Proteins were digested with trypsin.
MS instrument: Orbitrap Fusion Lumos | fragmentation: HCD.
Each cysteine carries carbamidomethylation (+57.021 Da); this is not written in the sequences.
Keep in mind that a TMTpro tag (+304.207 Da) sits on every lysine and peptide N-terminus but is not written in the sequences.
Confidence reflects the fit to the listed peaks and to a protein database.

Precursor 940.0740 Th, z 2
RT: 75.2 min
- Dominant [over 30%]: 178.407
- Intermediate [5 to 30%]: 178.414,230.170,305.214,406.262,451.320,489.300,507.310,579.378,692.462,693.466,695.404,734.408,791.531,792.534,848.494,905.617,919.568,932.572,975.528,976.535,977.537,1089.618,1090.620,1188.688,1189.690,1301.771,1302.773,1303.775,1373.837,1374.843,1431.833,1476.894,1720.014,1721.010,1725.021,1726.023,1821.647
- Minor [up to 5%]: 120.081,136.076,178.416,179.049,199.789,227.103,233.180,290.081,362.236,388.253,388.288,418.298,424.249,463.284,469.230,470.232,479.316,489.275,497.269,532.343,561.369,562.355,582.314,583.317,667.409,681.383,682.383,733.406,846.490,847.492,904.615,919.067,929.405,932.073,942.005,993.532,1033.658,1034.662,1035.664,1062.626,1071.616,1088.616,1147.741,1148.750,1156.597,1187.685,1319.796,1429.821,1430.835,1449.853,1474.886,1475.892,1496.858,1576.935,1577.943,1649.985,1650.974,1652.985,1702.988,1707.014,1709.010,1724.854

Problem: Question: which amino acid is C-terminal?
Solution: Lysine, written K.

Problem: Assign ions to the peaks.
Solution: 451.320 (y1); 579.378 (y2); 692.462 (y3); 791.531 (y4); 904.615 (y5); 1033.658 (y6); 406.262 (b1); 507.310 (b2); 733.406 (b4); 846.490 (b5); 975.528 (b6); 1088.616 (b7); 1187.685 (b8); 561.369 (y2-18); 562.355 (y2-17); 489.300 (b2-18); 479.316 (a2); 305.214 (whole tag)

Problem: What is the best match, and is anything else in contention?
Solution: TTPELEIVLQK (confident)

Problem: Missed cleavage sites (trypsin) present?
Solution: The peptide contains none.

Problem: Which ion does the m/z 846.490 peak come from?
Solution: The identity of the m/z 846.490 peak is b5: the first 5 residues (TTPEL), charge 1+.